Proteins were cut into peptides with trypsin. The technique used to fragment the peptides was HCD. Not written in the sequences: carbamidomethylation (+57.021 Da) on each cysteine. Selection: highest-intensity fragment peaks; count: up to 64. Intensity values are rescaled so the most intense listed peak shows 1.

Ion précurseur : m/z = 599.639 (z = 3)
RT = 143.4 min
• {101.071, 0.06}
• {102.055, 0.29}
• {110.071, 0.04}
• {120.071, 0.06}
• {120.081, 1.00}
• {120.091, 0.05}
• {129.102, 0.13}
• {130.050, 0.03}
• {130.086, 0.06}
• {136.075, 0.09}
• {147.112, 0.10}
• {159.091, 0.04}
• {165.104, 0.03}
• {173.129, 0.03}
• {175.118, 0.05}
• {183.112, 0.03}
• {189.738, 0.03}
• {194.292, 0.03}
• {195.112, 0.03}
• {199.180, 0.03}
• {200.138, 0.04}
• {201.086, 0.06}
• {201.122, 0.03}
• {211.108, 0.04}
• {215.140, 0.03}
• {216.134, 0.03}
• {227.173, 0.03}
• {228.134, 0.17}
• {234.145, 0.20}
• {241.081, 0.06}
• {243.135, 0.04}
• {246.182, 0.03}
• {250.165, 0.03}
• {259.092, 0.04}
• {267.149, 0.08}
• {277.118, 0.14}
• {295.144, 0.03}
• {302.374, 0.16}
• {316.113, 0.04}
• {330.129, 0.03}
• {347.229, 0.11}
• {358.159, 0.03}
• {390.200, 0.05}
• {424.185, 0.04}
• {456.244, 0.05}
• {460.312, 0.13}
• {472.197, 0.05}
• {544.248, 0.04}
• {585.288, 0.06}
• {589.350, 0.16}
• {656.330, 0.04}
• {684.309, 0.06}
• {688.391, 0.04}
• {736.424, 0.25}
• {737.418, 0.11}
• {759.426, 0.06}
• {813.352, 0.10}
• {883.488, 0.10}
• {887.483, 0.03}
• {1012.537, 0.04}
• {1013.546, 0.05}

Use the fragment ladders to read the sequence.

Charge 3+ and m/z 599.639 put the neutral mass of the precursor at 1795.895 Da.

y series, C-terminal residue first, counted from water plus a proton (19.018):
y1 147.112: +128.094 = K
y2 234.145: +87.033 = S
y3 347.229: +113.084 = L/I
y4 460.312: +113.083 = L/I
y5 589.350: +129.038 = E
y6 736.424: +147.074 = F
y7 883.488: +147.064 = F
y8 1012.537: +129.049 = E
MH+ - last y ion: 784.37 = a stretch that the mass alone does not identify

b fragments, read from the N-terminus, starting with one proton (1.007):
b2 228.134: +227.127 = a gap, perhaps A + R, or L/I + N, or Q + V
b4 456.244: +228.110 = a gap, perhaps D + L/I, or E + V, or M + P
b5 585.288: +129.044 = E
b6 656.330: +71.042 = A

The complement of y 1012.537 lies 129.04 from b 656.330: E

Reading, N- to C-terminus: <gap 227.127><gap 228.110>EAEEFFELLSK (unresolved stretches are given as masses). Any L could be I.

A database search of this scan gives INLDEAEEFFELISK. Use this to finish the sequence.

IN weighs 227.127, for the gap of 227.127.
LD weighs 228.111, for the gap of 228.110.
Total: 1795.888 Da calculated, 1795.895 Da from the precursor.

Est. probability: 99%
Peak labels:
102.06 → E immonium
120.08 → F immonium
129.10 → y1-H2O
130.09 → y1-NH3
147.11 → y1
173.13 → int IS-CO
183.11 → int IS-H2O
199.18 → int LI-CO
200.14 → a2
201.09 → int EA
201.12 → int IS
211.11 → b2-NH3
215.14 → int EL-CO
216.13 → y2-H2O
227.17 → int LI
228.13 → b2
234.15 → y2
241.08 → int EE-H2O
243.14 → int EL
259.09 → int EE
267.15 → int FF-CO
277.12 → int EF
295.14 → int FF
316.11 → int DEA
330.13 → int EAE
347.23 → y3
358.16 → int LDE
390.20 → int FEL
424.19 → int EFF
456.24 → b4
460.31 → y4
472.20 → int NLDE
585.29 → b5
589.35 → y5
656.33 → b6
736.42 → y6
737.42 → y6+i
883.49 → y7
1012.54 → y8
1013.55 → y8+i